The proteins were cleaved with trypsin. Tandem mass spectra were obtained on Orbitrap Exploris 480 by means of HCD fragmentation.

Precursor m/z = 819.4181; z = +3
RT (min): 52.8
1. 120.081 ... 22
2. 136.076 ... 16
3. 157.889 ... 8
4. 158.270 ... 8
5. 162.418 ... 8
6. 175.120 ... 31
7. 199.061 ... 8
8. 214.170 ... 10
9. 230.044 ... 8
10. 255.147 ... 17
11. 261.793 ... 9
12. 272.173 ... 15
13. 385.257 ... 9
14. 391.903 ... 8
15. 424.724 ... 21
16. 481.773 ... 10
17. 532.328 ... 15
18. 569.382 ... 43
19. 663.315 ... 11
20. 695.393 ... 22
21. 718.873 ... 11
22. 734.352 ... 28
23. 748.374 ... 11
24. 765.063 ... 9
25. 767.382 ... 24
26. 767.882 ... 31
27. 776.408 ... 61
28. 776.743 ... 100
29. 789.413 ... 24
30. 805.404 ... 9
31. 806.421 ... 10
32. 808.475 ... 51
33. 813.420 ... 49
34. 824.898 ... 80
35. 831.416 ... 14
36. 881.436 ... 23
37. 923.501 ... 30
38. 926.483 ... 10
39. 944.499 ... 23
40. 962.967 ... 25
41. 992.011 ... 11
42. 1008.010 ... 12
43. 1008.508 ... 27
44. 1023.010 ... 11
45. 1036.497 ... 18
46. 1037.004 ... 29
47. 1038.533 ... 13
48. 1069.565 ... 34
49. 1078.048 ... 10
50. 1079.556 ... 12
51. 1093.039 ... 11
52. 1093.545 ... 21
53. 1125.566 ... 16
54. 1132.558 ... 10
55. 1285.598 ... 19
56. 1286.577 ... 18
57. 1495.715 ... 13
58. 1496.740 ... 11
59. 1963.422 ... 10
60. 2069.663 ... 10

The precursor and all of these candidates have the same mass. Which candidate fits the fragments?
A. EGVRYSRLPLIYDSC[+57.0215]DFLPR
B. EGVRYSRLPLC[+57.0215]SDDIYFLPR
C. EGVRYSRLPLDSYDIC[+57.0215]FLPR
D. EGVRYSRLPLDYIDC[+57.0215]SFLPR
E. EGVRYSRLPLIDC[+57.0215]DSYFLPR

Answer: B, EGVRYSRLPLC[+57.0215]SDDIYFLPR. Ion types: b and y; matched: 13 for A, 21 for B, 13 for C, 13 for D and 15 for E.

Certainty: firm
Fragment matches: 120.08 = immonium F | 136.08 = immonium Y | 175.12 = y1 | 255.15 = y2-17 | 272.17 = y2 | 385.26 = y3 | 424.72 = b7(2+) | 532.33 = y4 | 695.39 = y5 | 748.37 = y12(2+) | 767.38 = b13(2+) | 767.88 = b13(2+)+i | 776.41 = y19(3+) | 776.74 = y19(3+)+i | 808.48 = y6 | 813.42 = parent-18(3+) | 824.90 = b14(2+) | 831.42 = b7-17 | 881.44 = b15(2+) | 923.50 = y7 | 926.48 = y15(2+) | 944.50 = b8-17 | 962.97 = b16(2+) | 1008.01 = y16(2+) | 1008.51 = y16(2+)+i | 1036.50 = b17(2+) | 1037.00 = b17(2+)+i | 1038.53 = y8 | 1093.04 = b18(2+) | 1093.55 = b18(2+)+i | 1125.57 = y9 | 1132.56 = b19-18(2+) | 1285.60 = y10 | 1495.72 = y12